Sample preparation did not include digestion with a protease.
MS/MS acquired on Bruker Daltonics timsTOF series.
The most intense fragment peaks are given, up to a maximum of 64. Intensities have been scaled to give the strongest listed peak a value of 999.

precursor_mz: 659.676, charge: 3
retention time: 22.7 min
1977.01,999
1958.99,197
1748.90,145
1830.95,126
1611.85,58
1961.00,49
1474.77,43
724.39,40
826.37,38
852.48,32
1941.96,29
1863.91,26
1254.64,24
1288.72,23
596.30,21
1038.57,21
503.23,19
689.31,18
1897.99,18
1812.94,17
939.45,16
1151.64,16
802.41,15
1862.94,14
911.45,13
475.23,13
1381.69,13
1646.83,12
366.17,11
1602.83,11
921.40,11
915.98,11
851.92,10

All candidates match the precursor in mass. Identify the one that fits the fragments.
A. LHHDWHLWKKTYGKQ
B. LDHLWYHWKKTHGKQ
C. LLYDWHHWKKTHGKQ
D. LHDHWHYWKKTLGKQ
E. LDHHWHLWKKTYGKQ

E
Matched b and y ions: 16 for A, 7 for B, 4 for C, 12 for D and 19 for E.

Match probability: 99%
Interpreted peaks: 1977.01 p, 1748.90 y13, 1830.95 b14, 1611.85 y12, 1474.77 y11, 724.39 y6, 826.37 b6, 852.48 y7, 1863.91 y14, 1288.72 y10, 596.30 y5, 1038.57 y8, 503.23 b4, 689.31 b5, 1812.94 b14-H2O, 939.45 b7, 1151.64 y9, 911.45 a7, 475.23 a4, 1381.69 b10, 366.17 b3, 915.98 b14²⁺, 851.92 b13²⁺